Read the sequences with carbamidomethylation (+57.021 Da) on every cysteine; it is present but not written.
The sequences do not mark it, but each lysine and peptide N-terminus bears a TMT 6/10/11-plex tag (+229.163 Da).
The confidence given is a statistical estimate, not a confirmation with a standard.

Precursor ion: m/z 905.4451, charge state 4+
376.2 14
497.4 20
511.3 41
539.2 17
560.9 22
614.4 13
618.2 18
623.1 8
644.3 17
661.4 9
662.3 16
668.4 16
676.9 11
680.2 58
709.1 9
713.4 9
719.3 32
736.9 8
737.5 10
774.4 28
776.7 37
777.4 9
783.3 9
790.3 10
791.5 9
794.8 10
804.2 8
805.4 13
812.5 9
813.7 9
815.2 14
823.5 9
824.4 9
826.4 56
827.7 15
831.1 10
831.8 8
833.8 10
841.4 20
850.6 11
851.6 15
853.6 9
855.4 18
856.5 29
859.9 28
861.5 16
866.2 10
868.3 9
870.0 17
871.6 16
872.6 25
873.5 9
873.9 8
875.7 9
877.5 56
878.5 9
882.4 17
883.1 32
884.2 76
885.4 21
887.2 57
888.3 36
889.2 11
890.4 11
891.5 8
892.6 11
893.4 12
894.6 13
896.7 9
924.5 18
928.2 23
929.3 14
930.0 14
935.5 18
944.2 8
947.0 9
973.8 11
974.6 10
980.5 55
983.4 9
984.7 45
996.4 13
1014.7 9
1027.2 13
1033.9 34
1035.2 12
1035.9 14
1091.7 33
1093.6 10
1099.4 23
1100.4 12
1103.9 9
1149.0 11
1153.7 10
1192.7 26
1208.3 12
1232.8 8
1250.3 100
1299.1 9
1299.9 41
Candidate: FTSDGFHVDSDDVLTVTETSHGLNFEYK
How sure: 99%
Chemical formula: C156[13C]8H242N36[15N]2O54 | Precursor error: -1.5 ppm | Intensity explained: 46% | Bond coverage: 15 of 27 | Protein: Serine/threonine-protein kinase LMTK1 (Aatk, Q80YE4) | Observed mass: 3617.751 Da | Stretches of unproven order: F1-D4, G5-F6, S10-D11, V16-H21, G22-N24
Peak labels: y1 376.2, y2 539.2, y3 668.4, y4 815.2, y7 1099.4, y13^2 877.5, y14^2 928.2, y17^2 1091.7, y19^2 1192.7, y20^2 1250.3, y21^2 1299.9, y24^3 980.5, b4 680.2, b6 884.2, b7^2 511.3, b8^2 560.9, b11^2 719.3, b12^2 776.7, b13^2 826.4, b14^2 883.1, y15^2 or b25^3 984.7, y16^2 or b17^2 1033.9, y18^2 or b19^2 1149.0, y7+i 1100.4

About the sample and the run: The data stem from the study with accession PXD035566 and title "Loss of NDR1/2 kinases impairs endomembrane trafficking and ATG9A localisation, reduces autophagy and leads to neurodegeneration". organism=Mus musculus. Sample details: strain: C57BL/6J background; material: hippocampus; time: postnatal day 20; extract: total proteome (phospho-enrichment flow-through), high-pH reversed-phase fraction; tmt mix: 5 control and 5 Ndr1/2 double knockout hippocampi; fraction: high-pH fraction 4. For digestion, trypsin was used. Precursors were fragmented using CID; instrument: Orbitrap Eclipse. The fragment scans are low resolution (about ±0.5 m/z).